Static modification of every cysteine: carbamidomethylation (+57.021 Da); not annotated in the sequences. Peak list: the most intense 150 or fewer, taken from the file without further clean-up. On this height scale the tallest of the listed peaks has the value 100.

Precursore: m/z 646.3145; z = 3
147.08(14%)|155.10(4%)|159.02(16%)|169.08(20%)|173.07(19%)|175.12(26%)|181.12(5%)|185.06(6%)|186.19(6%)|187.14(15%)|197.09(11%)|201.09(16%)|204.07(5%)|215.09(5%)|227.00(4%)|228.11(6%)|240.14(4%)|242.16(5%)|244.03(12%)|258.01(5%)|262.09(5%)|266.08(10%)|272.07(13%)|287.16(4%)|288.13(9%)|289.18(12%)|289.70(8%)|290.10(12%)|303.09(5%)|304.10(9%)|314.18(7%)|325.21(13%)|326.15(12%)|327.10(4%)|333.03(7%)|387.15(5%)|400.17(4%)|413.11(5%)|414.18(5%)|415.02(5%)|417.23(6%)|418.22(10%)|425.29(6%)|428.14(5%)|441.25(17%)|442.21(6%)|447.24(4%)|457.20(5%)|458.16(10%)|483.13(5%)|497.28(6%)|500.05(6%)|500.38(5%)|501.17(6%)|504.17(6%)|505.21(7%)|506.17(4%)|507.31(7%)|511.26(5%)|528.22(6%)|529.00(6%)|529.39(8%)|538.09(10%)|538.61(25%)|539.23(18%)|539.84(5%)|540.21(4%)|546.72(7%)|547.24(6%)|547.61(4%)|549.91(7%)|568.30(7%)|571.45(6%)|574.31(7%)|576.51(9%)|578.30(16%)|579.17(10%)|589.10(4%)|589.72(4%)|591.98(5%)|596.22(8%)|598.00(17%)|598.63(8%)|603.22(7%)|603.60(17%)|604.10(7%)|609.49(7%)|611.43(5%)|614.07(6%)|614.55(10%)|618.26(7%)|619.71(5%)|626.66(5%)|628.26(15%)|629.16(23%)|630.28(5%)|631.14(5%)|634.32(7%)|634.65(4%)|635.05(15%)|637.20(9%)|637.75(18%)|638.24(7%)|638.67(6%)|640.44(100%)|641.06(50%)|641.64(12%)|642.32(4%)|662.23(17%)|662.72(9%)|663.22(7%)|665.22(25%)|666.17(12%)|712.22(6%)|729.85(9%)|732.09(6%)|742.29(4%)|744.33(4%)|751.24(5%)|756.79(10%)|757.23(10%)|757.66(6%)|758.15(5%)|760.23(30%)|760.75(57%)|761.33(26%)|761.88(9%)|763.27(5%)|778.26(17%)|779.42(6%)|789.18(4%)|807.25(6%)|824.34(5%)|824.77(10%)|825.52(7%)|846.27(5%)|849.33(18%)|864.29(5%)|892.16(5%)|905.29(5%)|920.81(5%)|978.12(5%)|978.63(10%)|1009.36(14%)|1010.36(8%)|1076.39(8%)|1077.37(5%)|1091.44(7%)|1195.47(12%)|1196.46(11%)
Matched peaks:
* 175.12 = y1
* 304.10 = y2
* 441.25 = y3
* 578.30 = y4
* 665.22 = y5
* 778.26 = y6
* 849.33 = y7
* 1009.36 = y8
* 1195.47 = y9
* 598.63 = y9²⁺
* 662.23 = y10²⁺
* 760.75 = y12²⁺
* 824.77 = y13²⁺
* 603.60 = y14³⁺
* 290.10 = b2
* 418.22 = b3
* 742.29 = b6
* 637.20 = b10²⁺
* 272.07 = b2-H2O
* 262.09 = a2
* 640.44 = precursor-H2O³⁺
* 159.02 = imm. W
* 442.21 = y3 iso1
* 666.17 = y5 iso1
* 779.42 = y6 iso1
* 1010.36 = y8 iso1
* 1196.46 = y9 iso1
Suggested sequence: ECKPVKWCALSHHER (confidence 99%)
Elemental formula: C83H129N27O23S2; Share of listed intensity explained: 32%; Bonds covered: 13 of 14; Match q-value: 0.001; Organism: Homo sapiens; Order not fixed by the main ion series: P4-V5

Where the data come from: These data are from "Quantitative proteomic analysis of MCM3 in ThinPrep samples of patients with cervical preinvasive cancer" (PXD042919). Material from Homo sapiens was analysed. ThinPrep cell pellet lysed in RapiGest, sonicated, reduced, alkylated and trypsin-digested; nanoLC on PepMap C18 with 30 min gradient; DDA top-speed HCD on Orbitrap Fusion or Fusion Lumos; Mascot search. The sample: material: cervical cytology cells (ThinPrep liquid-based sample); method: Orbitrap Fusion Lumos, DDA. Proteins were subjected to digestion with trypsin. MS2 resolution: low (0.5 m/z tolerance).